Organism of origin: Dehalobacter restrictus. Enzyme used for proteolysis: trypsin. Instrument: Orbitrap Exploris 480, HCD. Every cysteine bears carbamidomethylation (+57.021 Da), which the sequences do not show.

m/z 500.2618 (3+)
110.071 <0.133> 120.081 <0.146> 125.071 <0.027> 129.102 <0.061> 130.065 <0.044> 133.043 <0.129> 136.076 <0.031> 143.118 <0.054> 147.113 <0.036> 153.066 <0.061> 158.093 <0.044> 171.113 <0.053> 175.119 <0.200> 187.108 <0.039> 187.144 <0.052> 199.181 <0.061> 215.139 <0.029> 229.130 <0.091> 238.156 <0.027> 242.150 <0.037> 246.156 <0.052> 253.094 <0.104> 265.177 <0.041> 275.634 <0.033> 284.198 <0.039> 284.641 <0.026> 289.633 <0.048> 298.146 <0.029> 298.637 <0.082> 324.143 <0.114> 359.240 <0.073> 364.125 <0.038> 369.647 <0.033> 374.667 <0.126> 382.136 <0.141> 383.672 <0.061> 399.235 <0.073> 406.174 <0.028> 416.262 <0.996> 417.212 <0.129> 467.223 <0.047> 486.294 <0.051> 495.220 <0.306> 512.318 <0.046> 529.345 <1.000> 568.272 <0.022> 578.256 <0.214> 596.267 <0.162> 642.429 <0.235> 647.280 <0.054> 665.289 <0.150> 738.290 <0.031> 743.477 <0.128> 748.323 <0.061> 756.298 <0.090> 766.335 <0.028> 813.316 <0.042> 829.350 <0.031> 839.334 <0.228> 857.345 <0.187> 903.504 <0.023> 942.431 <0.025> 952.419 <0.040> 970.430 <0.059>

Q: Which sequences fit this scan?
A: HDELTCTLIGLAR
Conf.: high
Not ruled out: nothing close

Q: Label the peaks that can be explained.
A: 110.071 = imm(H), 133.043 = imm(C(cam)), 143.118 = int IG-CO, 158.093 = y1-NH3, 171.113 = int IG, 175.119 = y1, 187.144 = int LT-CO, 215.139 = int LT, 229.130 = y2-NH3, 242.150 = int GLA, 246.156 = y2, 253.094 = b2, 265.177 = y5(2+), 284.198 = int LIG, 289.633 = b5-H2O(2+), 298.637 = b5(2+), 359.240 = y3, 364.125 = b3-H2O, 369.647 = b6-H2O(2+), 382.136 = b3, 399.235 = y4-NH3, 416.262 = y4, 467.223 = a4, 495.220 = b4, 512.318 = y5-NH3, 529.345 = y5, 568.272 = a5, 578.256 = b5-H2O, 596.267 = b5, 642.429 = y6, 738.290 = b6-H2O, 743.477 = y7, 756.298 = b6, 829.350 = a7, 839.334 = b7-H2O, 857.345 = b7, 903.504 = y8, 942.431 = a8, 952.419 = b8-H2O, 970.430 = b8